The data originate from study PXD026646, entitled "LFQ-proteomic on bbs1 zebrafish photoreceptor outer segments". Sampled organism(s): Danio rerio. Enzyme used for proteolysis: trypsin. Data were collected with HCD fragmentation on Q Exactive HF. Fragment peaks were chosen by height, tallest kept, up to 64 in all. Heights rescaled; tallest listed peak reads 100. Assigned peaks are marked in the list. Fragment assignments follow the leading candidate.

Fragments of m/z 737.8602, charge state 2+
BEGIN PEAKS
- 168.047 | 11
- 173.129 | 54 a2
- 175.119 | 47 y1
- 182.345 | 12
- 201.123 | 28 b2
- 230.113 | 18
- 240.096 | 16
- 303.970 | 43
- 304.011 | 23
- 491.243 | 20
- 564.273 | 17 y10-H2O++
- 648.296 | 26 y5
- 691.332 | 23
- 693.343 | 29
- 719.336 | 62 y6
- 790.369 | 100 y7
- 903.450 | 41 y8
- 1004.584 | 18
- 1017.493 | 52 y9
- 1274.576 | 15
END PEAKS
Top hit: SIEQNLAANTEER
Confidence: very high
Lower-ranked matches: none found
PTMs: none; Molecular formula: C59H99N19O25; Explained intensity: 65%; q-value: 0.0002; Neutral mass: 1473.706 Da; Order not fixed by the main ion series: S1-I2, E3-Q4, N9-E12